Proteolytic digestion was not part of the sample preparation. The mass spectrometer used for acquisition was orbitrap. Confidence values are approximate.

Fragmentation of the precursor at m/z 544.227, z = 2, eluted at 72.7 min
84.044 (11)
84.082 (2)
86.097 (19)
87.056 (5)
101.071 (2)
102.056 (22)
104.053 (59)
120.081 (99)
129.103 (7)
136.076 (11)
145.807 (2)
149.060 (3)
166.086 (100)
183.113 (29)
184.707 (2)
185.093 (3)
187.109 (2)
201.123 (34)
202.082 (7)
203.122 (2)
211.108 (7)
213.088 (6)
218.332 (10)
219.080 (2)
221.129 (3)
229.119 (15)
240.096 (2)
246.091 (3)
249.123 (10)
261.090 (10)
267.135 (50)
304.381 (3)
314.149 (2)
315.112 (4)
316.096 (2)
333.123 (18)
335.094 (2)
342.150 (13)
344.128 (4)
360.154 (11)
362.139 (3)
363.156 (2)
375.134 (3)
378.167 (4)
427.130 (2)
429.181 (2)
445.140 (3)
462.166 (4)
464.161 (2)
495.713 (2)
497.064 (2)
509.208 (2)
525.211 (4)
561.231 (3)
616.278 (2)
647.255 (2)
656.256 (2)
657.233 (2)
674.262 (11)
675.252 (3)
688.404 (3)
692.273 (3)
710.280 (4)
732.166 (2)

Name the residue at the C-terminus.
Residue: phenylalanine (F).

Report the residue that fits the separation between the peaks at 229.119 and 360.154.
The step is 131.035; methionine (M) has residue mass 131.040 and matches it.

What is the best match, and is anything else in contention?
  EVMSNMETF, confident

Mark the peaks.
y1 166.086, imm F 120.081, imm M 104.053, y2 267.135, a2 201.123, a1 102.056, internal MSN 333.123, b2 229.119, b3-H2O 342.150, b3 360.154, imm E-H2O 84.044, b6-H2O 674.262, internal ME 261.090, y2-H2O 249.123, b2-H2O 211.108, internal SN 202.082, imm N 87.056, y6-H2O 710.280, internal SNME 462.166, y3-H2O 378.167, internal MET-H2O 344.128, internal MSN-H2O 315.112, internal NME 375.134, internal MET 362.139, b5 561.231, internal NM 246.091, b6 692.273, b6-NH3 675.252, y4-H2O 509.208, b4-H2O 429.181, internal MSNM 464.161, internal MS 219.080

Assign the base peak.
That peak, m/z 166.086, is y1: the last residue (F), charge 1+.